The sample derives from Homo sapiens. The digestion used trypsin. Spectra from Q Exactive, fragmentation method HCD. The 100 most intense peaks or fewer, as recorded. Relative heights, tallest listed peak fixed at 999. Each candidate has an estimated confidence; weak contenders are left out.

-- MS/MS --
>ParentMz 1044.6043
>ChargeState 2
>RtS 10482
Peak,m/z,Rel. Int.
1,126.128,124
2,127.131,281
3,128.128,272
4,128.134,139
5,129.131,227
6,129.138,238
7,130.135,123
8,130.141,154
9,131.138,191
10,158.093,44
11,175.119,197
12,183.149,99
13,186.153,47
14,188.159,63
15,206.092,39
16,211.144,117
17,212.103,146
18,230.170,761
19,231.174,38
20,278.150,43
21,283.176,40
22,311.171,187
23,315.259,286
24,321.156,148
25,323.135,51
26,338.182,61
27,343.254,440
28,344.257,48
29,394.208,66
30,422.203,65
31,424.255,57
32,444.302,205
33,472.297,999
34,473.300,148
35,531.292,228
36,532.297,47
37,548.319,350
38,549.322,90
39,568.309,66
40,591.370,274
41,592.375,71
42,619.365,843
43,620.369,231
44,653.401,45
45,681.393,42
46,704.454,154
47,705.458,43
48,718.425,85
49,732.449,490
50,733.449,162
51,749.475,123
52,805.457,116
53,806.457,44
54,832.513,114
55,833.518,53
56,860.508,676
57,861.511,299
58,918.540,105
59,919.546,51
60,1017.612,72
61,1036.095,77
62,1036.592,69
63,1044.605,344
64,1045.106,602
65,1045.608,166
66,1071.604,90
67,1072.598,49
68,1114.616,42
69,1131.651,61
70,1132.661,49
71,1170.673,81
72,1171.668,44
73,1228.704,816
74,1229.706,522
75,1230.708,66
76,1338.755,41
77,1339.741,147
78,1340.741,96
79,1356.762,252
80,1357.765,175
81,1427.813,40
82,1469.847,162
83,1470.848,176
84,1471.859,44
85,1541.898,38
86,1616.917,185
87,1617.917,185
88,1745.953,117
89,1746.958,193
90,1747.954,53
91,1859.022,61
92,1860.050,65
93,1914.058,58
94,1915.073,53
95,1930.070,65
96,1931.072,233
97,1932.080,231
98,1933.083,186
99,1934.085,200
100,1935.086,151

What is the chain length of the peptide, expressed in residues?
Residue count: 16.

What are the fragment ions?
175.119: y1 +R
338.182: y2 +Y
548.319: y4 +PI
718.425: y6 +GI
805.457: y7 +S
918.540: y8 +I
1017.612: y9 +V
1131.651: y10 +N
1228.704: y11 +P
1356.762: y12 +Q
1469.847: y13 +I
1616.917: y14 +F
1745.953: y15 +E
343.254: b1 +(+229.16)-L
472.297: b2 +E
619.365: b3 +F
732.449: b4 +I
860.508: b5 +Q
1071.604: b7 +PN
1170.673: b8 +V
1427.813: b11 +ISG
158.093: y1-NH3
321.156: y2-NH3
531.292: y4-NH3
1114.616: y10-NH3
1338.755: y12-H2O
1339.741: y12-NH3
315.259: a1
444.302: a2
591.370: a3
704.454: a4
832.513: a5
1036.095: prec-NH3^2
1044.605: prec^2
183.149: int(IP-CO)
211.144: int(IP)
212.103: int(PN)
311.171: int(PNV)
424.255: int(PNVI)
568.309: int(PNVISG)
230.170: cleaved tag
126.128: reporter
127.131: reporter
128.128: reporter
128.134: reporter
129.131: reporter
129.138: reporter
130.135: reporter
130.141: reporter
131.138: reporter
231.174: cleaved tag isotope
344.257: b1 isotope
473.300: b2 isotope
532.297: y4-NH3 isotope
549.322: y4 isotope
592.375: a3 isotope
620.369: b3 isotope
705.458: a4 isotope
733.449: b4 isotope
806.457: y7 isotope
833.518: a5 isotope
861.511: b5 isotope
919.546: y8 isotope
1036.592: prec-NH3^2 isotope
1045.106: prec^2 isotope
1045.608: prec^2 2nd isotope
1072.598: b7 isotope
1132.661: y10 isotope
1171.668: b8 isotope
1229.706: y11 isotope
1230.708: y11 2nd isotope
1340.741: y12-NH3 isotope
1357.765: y12 isotope
1470.848: y13 isotope
1471.859: y13 2nd isotope
1617.917: y14 isotope
1746.958: y15 isotope
1747.954: y15 2nd isotope

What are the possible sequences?
(+229.16)-LEFIQPNVISGIPIYR
ID confidence: 99%